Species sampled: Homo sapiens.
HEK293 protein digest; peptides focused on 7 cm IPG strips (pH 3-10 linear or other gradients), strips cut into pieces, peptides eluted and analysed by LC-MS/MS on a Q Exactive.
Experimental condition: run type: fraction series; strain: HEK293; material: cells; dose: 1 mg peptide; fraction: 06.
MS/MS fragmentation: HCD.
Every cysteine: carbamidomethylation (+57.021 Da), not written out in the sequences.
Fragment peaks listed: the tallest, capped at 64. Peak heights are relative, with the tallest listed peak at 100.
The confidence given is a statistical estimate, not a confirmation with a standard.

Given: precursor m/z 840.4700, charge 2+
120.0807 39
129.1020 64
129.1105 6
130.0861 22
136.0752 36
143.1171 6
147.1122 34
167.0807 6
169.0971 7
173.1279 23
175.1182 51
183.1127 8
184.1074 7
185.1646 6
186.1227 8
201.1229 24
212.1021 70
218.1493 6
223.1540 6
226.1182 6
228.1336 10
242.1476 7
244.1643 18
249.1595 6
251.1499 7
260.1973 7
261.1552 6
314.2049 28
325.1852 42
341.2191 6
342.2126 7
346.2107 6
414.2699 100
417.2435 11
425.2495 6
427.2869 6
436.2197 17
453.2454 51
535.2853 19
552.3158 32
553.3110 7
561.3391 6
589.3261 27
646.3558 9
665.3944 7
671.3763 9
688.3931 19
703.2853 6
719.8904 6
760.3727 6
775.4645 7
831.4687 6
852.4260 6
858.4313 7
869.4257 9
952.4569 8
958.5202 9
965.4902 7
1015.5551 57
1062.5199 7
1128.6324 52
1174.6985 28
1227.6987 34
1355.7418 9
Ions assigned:
| m/z | ion |
|---|---|
| 147.1122 | y1 +K |
| 218.1493 | y2 +A |
| 346.2107 | y3 +Q |
| 417.2435 | y4 +A |
| 589.3261 | y6 +TA |
| 688.3931 | y7 +V |
| 958.5202 | y10 +GNV |
| 1015.5551 | y11 +G |
| 1128.6324 | y12 +I |
| 1227.6987 | y13 +V |
| 1355.7418 | y14 +Q |
| 212.1021 | b2 +PN |
| 325.1852 | b3 +L |
| 453.2454 | b4 +Q |
| 552.3158 | b5 +V |
| 665.3944 | b6 +I |
| 129.1020 | y1-H2O |
| 130.0861 | y1-NH3 |
| 201.1229 | y2-NH3 |
| 671.3763 | y7-NH3 |
| 436.2197 | b4-NH3 |
| 535.2853 | b5-NH3 |
| 184.1074 | a2 |
| 425.2495 | a4 |
| 831.4687 | parent-H2O^2+ |
| 228.1336 | internal NL |
| 242.1476 | internal LQ |
| 341.2191 | internal LQV |
Hits:
* PNLQVIGGNVVTAAQAK | 0.99
Chemical formula: C73H126N22O23
Precursor error: -6.6 ppm
Explained intensity: 57%
Bonds covered: 12 of 16
Taxon: Homo sapiens